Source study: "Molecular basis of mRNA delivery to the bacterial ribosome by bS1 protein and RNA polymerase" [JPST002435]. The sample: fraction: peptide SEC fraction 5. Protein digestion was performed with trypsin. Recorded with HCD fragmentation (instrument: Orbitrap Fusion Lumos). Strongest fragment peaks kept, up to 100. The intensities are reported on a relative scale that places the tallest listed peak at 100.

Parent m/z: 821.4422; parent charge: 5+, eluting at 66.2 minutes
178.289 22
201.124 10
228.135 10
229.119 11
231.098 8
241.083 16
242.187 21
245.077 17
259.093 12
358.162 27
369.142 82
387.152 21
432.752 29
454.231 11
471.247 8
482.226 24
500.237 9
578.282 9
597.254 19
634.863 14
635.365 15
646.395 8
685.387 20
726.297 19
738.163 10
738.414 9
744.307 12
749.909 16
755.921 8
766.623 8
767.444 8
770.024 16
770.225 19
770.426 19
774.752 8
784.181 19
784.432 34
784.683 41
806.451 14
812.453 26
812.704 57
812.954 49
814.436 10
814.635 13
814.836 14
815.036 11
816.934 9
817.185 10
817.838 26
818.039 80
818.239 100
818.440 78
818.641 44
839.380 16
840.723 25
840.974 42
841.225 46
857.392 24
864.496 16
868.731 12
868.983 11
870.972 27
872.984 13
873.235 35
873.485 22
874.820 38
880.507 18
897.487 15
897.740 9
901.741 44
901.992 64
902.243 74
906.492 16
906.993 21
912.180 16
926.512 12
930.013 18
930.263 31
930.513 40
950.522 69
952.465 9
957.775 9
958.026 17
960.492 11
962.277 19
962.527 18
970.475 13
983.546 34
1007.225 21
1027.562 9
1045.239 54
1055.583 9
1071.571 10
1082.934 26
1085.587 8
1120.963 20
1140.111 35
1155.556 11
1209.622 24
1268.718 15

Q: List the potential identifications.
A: EEQLDELLNAVDITLKPEQIAELETPYKPHPVVGFK - 0.99

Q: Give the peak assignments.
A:
- 646.395: y6
- 880.507: y8 +PH
- 1268.718: y11 +PYK
- 634.863: y11^2
- 685.387: y12^2 +T
- 749.909: y13^2 +E
- 806.451: y14^2 +L
- 870.972: y15^2 +E
- 906.492: y16^2 +A
- 1140.111: y20^2
- 912.180: y24^3
- 950.522: y25^3 +D
- 983.546: y26^3 +V
- 1007.225: y27^3 +A
- 1045.239: y28^3 +N
- 1082.934: y29^3 +L
- 259.093: b2 +EE
- 387.152: b3 +Q
- 500.237: b4 +L
- 744.307: b6 +DE
- 857.392: b7 +L
- 970.475: b8 +L
- 1155.556: b10 +NA
- 897.487: y16-18^2
- 241.083: b2-18
- 369.142: b3-18
- 482.226: b4-18
- 597.254: b5-18
- 726.297: b6-18
- 839.380: b7-18
- 952.465: b8-18
- 231.098: a2
- 817.838: prec-18^5
- 818.039: prec-17^5
- 358.162: internal LDE
- 471.247: internal LDEL
- 635.365: y11^2+i
- 818.239: prec-17^5+i
- 818.440: prec-17^5+2i
- 818.641: prec-17^5+3i
- 906.993: y16^2+i
Looks chimeric with: DLVVHPGAGNPDGTVLNALLHYYPPIADVPR (4+, m/z 820.94): b2 229.119, y7 767.444, y8 864.496, b10 960.492, y9 1027.562